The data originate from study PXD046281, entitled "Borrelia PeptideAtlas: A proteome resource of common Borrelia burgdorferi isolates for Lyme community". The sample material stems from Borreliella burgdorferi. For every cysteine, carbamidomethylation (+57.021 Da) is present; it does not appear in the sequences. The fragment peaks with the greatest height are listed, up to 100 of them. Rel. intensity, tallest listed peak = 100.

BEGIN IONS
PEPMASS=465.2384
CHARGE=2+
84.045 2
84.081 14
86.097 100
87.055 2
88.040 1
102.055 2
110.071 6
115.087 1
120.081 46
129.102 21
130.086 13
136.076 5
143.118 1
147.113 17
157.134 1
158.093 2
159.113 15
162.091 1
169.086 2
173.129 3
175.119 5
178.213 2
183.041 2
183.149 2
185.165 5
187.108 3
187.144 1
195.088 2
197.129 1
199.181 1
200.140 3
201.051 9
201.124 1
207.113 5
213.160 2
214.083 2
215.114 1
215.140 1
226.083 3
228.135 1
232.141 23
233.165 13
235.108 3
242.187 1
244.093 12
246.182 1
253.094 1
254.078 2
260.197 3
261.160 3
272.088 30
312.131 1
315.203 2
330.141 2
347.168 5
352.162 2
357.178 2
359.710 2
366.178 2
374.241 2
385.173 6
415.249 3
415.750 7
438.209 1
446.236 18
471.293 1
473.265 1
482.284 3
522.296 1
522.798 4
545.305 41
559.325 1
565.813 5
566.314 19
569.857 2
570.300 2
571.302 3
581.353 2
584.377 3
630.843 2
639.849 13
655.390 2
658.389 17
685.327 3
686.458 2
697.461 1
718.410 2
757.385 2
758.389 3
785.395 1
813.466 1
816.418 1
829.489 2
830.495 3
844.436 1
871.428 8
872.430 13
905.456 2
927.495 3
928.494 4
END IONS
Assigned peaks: imm. Q-NH3 = 84.045, imm. K-NH3 = 84.081, imm. L/I = 86.097, imm. N = 87.055, imm. D = 88.040, y1-NH3 = 158.093, y1 = 175.119, y2-NH3 = 215.114, y2 = 232.141, a2 = 244.093, b2-H2O = 254.078, b2 = 272.088
Best match: [Acetyl]-DNKLGQGR (confidence 0.60); [Acetyl]-DNLKGQGR (confidence 0.25)